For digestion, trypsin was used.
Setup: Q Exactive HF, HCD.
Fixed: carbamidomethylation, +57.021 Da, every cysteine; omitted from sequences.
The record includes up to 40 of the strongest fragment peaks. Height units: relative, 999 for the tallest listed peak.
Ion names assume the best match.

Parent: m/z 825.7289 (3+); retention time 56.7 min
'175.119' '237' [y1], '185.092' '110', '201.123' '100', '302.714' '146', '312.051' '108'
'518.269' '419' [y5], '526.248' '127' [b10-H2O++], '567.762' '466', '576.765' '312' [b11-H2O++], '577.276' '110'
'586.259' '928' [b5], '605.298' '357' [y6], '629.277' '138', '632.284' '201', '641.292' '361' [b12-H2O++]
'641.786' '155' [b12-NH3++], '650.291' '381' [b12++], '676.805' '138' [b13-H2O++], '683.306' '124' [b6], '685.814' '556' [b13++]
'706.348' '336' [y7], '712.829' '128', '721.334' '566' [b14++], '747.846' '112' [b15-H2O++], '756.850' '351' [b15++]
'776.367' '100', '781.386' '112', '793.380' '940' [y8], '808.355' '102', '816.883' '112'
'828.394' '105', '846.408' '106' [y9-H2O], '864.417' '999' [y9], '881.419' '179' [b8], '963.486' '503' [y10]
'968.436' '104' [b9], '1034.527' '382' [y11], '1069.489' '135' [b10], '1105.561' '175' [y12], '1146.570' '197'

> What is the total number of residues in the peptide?
Number of residues: 25.

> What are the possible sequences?
- RAENDPPTSTTEAAAVASTSGTQGR	confident

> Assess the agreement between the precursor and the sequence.
The error is +0.6 ppm relative to the theoretical m/z of 825.7284.

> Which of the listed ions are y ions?
y1, y5, y6, y7, y8, y9, y10, y11 and y12.

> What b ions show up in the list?
b5, b6, b8, b9, b10, b12, b13, b14 and b15.

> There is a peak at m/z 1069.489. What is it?
Ion: b10. m/z: 1069.489. Corresponds to the first 10 residues (RAENDPPTST), charge 1+.